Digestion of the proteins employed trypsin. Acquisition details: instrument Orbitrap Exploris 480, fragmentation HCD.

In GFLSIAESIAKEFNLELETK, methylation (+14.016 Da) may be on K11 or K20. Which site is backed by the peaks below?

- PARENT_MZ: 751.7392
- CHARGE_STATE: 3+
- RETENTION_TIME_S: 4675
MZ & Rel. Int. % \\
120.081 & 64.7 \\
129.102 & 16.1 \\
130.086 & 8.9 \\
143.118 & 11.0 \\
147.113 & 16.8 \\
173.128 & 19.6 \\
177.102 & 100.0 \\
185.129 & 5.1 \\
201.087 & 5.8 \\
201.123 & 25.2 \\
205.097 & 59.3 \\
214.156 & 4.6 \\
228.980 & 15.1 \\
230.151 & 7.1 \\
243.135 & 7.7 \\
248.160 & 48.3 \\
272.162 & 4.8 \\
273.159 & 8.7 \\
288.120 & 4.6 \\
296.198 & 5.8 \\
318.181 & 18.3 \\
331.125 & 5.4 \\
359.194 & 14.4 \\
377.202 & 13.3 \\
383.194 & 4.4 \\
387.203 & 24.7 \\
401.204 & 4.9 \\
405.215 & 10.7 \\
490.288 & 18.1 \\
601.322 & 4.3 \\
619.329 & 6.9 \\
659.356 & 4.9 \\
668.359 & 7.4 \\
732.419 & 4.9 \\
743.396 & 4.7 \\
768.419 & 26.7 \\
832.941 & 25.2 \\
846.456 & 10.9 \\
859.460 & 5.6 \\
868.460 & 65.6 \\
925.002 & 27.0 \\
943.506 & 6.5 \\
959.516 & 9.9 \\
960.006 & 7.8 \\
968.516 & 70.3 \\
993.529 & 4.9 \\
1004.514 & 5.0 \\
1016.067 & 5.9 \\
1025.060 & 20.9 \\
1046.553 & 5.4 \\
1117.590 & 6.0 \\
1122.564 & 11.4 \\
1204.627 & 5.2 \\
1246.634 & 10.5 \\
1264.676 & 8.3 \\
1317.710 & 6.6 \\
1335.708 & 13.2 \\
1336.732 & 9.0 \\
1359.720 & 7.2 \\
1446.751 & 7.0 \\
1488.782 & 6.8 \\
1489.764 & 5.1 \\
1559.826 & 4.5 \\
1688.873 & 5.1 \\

Position of the modification: K11. Written out: GFLSIAESIAK(me)EFNLELETK. The observation of y1 at 147.113, y2 at 248.160 and y4 at 490.288 is consistent with K11 and inconsistent with K20.

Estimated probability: 0.90
Peak labels:
120.08  Imm-F
129.10  y1-H2O
130.09  y1-NH3
147.11  y1
173.13  internal LS-CO
177.10  a2
185.13  internal IA
201.09  internal AE
201.12  internal LS
205.10  b2
214.16  internal AK(me)
230.15  y2-H2O
243.14  internal LE
248.16  y2
272.16  internal K(me)E
288.12  internal AES
318.18  b3
359.19  y3-H2O
377.20  y3
387.20  b4-H2O
401.20  internal SIAE
405.22  b4
490.29  y4
601.32  y5-H2O
619.33  y5
659.36  y11-H2O(2+)
668.36  y11(2+)
732.42  y6
768.42  y13(2+)
832.94  y14(2+)
846.46  y7
859.46  y15-H2O(2+)
868.46  y15(2+)
925.00  y16(2+)
959.52  y17-H2O(2+)
960.01  y17-NH3(2+)
968.52  y17(2+)
993.53  y8
1025.06  y18(2+)
1122.56  y9
1264.68  y10
1317.71  y11-H2O
1335.71  y11